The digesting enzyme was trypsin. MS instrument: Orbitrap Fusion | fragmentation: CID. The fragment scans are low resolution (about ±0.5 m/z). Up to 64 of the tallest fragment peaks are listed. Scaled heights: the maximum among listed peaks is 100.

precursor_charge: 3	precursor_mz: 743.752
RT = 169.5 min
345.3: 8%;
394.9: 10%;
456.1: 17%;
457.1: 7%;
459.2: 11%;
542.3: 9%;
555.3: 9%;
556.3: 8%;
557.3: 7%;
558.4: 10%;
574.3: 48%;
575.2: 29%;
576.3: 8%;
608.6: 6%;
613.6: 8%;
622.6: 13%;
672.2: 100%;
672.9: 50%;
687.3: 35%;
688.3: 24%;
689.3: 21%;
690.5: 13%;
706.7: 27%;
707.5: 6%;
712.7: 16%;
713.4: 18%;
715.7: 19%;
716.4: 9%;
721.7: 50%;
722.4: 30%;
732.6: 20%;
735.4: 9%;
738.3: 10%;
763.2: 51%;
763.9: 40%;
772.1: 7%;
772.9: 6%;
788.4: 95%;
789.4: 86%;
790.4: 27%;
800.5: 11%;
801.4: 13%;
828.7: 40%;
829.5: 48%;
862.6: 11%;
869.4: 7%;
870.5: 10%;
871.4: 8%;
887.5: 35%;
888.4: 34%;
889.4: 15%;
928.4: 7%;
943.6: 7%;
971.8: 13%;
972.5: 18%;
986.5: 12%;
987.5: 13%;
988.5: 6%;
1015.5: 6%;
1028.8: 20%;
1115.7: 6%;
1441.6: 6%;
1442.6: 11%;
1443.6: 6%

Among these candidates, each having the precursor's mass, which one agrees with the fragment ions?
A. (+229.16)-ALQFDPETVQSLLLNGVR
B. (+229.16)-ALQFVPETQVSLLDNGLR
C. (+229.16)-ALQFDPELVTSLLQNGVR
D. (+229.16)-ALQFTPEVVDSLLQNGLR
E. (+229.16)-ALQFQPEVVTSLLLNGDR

Candidate B. Ion matches (b and y): 5 for A, 15 for B, 4 for C, 9 for D and 8 for E.

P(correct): 99%
Fragment ions: 345.3: y3, 394.9: b5++, 459.2: y4, 542.3: b3, 574.3: y5, 608.6: y11++, 613.6: b9-H2O++, 622.6: b9++, 672.2: b10++, 687.3: y6, 715.7: b11++, 721.7: y13++, 763.2: b12-H2O++, 772.1: b12++, 788.4: b5, 800.5: y7, 828.7: b13++, 869.4: y8-H2O, 870.5: y8-NH3, 887.5: y8, 971.8: b16++, 986.5: y9, 1115.7: b8, 1441.6: y13